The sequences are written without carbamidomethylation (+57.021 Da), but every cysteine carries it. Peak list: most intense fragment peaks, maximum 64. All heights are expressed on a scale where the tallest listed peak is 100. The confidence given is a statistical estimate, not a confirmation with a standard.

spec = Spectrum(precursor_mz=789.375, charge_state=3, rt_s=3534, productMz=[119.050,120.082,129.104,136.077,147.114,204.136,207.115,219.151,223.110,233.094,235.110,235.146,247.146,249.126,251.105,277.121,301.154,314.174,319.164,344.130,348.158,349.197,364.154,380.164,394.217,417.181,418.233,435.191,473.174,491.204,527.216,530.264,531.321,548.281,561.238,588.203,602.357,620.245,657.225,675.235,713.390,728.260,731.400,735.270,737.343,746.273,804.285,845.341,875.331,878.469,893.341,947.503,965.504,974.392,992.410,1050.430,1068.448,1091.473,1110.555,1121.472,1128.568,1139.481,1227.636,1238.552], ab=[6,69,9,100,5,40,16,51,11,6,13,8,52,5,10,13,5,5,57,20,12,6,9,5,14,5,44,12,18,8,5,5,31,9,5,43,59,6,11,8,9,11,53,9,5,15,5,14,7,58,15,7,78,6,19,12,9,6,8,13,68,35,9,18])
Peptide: FVFPMDEDSAVYSFEALVDGK (confidence 0.99)
Mods: none
Calculated monoisotopic mass: 2365.0824 Da
Bonds covered: 15 of 20
Protein: von Willebrand factor A domain-containing protein 5A (VWA5A, O00534)
Organism: Homo sapiens
Neutral mass: 2365.103 Da
Assignments: {"imm(F)": 120.08, "y1-H2O": 129.10, "imm(Y)": 136.08, "y1": 147.11, "y2": 204.14, "int. SF-CO": 207.12, "a2": 219.15, "int. YS-CO": 223.11, "int. YS-H2O": 233.09, "int. SF": 235.11, "b2": 247.15, "int. FE-CO": 249.13, "int. YS": 251.11, "int. FE": 277.12, "y3-H2O": 301.15, "int. EAL": 314.17, "y3": 319.16, "int. PMD": 344.13, "int. FEA": 348.16, "int. SFE": 364.15, "b3": 394.22, "y4": 418.23, "int. SFEA": 435.19, "int. PMDE": 473.17, "int. FPMD": 491.20, "int. YSFE": 527.22, "y5": 531.32, "int. PMDED": 588.20, "y6": 602.36, "int. PMDEDS": 675.24, "y7-H2O": 713.39, "y7": 731.40, "b6": 737.34, "y8": 878.47, "y9": 965.50, "b9-H2O": 1050.43, "b9": 1068.45, "y10-H2O": 1110.56, "b10-H2O": 1121.47, "y10": 1128.57, "b10": 1139.48, "y11": 1227.64, "b11": 1238.55}

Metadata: Source species: Homo sapiens. Fragmentation = HCD.